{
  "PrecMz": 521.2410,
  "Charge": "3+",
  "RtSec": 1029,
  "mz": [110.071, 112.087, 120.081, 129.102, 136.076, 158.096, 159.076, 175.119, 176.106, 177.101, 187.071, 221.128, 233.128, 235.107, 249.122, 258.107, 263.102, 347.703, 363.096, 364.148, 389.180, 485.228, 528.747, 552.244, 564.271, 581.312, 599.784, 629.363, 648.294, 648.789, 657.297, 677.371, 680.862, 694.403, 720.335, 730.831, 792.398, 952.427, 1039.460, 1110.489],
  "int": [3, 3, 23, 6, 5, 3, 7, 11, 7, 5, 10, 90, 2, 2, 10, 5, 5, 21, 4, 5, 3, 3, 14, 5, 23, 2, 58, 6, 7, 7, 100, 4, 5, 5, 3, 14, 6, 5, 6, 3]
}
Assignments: y1 +R at 175.12, y4 +SYR at 581.31, y5 +I at 694.40, y5 2+ at 347.70, y7 2+ +C(cam)D at 485.23, y8 2+ +S at 528.75, y9 2+ +A at 564.27, y10 2+ +A at 599.78, y11 2+ +D at 657.30, y12 2+ +F at 730.83, b2 +TF at 249.12, b3 +D at 364.15, y5-NH3 at 677.37, y6-NH3 at 792.40, y7-NH3 at 952.43, y8-NH3 at 1039.46, y9-NH3 at 1110.49, y11-H2O 2+ at 648.29, y11-NH3 2+ at 648.79, a2 at 221.13, int AS at 159.08, int DA at 187.07, int FD-CO at 235.11, int DAA at 258.11, int FD at 263.10, int SC(cam)D at 363.10, imm(R-NH3) at 112.09, imm(F) at 120.08, imm(Y) at 136.08
Top hit: TFDAASC(cam)DISYRR 99%
Modifications: carbamidomethylation on C7 | Molecular formula: C65H100N20O23S | Theoretical neutral mass: 1560.6991 Da | Precursor error: +1.3 ppm | Species: Homo sapiens | Residues the ladder does not order: C7-D8, S10-R12

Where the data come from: Sample: Homo sapiens. Sample conditions: material: extracellular vesicles from monocyte-derived macrophages. The digestion used trypsin. Fragmented by HCD.